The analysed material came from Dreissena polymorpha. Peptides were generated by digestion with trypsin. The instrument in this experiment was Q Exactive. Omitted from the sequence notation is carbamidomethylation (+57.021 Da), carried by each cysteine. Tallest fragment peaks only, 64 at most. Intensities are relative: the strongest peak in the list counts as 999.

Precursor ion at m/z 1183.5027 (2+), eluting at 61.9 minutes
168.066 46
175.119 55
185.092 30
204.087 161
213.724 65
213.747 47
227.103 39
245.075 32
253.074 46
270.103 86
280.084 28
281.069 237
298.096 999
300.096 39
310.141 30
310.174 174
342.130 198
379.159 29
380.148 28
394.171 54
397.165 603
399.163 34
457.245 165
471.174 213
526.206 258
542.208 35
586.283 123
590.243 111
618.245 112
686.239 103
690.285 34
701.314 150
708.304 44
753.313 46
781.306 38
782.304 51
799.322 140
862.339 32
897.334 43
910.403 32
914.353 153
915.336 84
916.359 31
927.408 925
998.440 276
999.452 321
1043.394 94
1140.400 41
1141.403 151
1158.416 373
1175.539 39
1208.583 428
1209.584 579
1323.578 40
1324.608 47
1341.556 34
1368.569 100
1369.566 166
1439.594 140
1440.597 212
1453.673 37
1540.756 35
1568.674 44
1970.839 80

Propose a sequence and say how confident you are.
CHVECLDEDPIAPEDEFYK, probability 0.99

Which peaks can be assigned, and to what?
b2 298.10, y7 927.41, b3 397.17, y10 iso1 1209.58, y10 1208.58, b9 1158.42, y8 iso1 999.45, y8 998.44, b4 526.21, int(PEDE) 471.17, b12 iso1 1440.60, int(EDP) 342.13, y2 310.17, b11 iso1 1369.57, y3 457.25, b7 914.35, y5 701.31, b12 1439.59, b6 799.32, y4 586.28, int(PEDEF) 618.25, b5 686.24, b11 1368.57, b8 1043.39, a2 270.10, b9-H2O 1140.40, int(PE) 227.10, b6-H2O 781.31, int(DE) 245.08, b3-H2O 379.16, b2-H2O 280.08

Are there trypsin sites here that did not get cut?
The peptide contains none.

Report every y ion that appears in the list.
y2, y3, y4, y5, y7, y8 and y10.